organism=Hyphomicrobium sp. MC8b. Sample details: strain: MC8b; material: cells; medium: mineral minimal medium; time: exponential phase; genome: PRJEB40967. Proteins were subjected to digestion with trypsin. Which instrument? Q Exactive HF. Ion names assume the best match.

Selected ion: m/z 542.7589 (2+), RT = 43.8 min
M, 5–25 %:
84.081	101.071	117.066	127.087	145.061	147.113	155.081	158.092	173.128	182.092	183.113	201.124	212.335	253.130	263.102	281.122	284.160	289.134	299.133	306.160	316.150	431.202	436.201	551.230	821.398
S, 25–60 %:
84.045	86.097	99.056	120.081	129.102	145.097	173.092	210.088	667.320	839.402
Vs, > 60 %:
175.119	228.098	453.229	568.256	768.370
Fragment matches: 175.119 y1 +R | 306.160 y2 +M | 453.229 y3 +F | 568.256 y4 +D | 667.320 y5 +V | 768.370 y6 +T | 839.402 y7 +A | 145.061 b2 +GS | 158.092 y1-NH3 | 289.134 y2-NH3 | 436.201 y3-NH3 | 551.230 y4-NH3 | 821.398 y7-H2O | 228.098 b3-H2O | 299.133 b4-H2O | 117.066 a2 | 145.097 internal-TA-CO | 155.081 internal-TA-H2O | 173.092 internal-TA | 173.128 internal-TV-CO | 183.113 internal-TV-H2O | 201.124 internal-TV | 263.102 internal-DF | 316.150 internal-TVD | 120.081 Imm-F
Interpretation: GSTATVDFMR - almost certain, 99%
Chemical formula: C45H73N13O16S
Monoisotopic mass: 1083.5019 Da
Precursor mass error: +1.2 ppm
Share of listed intensity explained: 72%